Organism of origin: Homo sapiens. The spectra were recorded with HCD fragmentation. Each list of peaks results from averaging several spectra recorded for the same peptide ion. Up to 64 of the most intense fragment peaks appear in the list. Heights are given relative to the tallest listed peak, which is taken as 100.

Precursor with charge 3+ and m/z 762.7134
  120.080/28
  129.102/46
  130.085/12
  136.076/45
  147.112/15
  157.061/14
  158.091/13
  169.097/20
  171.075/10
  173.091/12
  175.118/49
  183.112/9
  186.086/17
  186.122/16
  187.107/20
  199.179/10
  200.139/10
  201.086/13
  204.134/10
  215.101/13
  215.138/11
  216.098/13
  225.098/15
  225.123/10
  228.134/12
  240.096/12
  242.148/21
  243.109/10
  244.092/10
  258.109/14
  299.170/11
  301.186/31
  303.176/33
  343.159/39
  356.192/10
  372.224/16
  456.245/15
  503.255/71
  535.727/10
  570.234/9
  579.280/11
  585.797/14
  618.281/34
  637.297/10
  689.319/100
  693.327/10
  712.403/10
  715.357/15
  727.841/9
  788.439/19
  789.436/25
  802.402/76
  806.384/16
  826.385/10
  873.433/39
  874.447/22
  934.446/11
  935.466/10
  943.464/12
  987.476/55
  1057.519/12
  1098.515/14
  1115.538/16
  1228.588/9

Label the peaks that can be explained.
175.118: y1 +R | 303.176: y2 +Q | 503.255: y4 +AE | 618.281: y5 +D | 689.319: y6 +A | 802.402: y7 +I | 987.476: y9 +NA | 1115.538: y10 +Q | 158.091: y1-NH3 | 1098.515: y10-NH3 | 258.109: internal-ADA | 299.170: internal-ANL | 356.192: internal-NLQ

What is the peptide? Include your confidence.
DNVKKQC(+57.02)ANLQNAIADAEQR
Confidence: secure, 98%
Other contenders: -

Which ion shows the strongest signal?
m/z 689.319 represents y6, namely the last 6 residues (ADAEQR), charge 1+.

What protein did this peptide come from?
Keratin, type II cytoskeletal 5 (KRT5, P13647), residues 401 to 420.